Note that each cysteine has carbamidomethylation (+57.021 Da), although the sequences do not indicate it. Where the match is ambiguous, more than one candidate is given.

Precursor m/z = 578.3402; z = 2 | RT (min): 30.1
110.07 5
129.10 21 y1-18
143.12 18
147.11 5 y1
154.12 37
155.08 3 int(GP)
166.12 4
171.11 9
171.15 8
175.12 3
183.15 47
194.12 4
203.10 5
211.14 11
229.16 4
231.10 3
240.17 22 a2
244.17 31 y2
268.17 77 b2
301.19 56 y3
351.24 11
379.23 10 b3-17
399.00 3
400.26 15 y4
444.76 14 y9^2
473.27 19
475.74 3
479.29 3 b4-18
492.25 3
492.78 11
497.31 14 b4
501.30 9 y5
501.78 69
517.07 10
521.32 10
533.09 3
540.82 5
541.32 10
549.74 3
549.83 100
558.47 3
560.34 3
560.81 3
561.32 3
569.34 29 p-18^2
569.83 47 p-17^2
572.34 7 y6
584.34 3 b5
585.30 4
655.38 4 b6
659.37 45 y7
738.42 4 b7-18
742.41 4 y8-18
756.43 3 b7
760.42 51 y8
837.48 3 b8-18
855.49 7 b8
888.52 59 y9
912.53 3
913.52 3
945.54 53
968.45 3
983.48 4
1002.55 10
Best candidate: [+42.0106]-PKKTSATVGPK
Confidence in the match: confident
Elemental formula: C51H90N14O16; Calculated mass: 1154.6659 Da; Matched intensity: 52%; Bond coverage: 9 of 10; Protein: Histone H2AX (H2AX, P16104); Observed mass: 1154.666 Da; Order taken from the database: P1-K2

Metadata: The origin of the sample is Homo sapiens. The sample: extract: K-GG peptide immunoprecipitation; treatment: none. Fragmentation = HCD.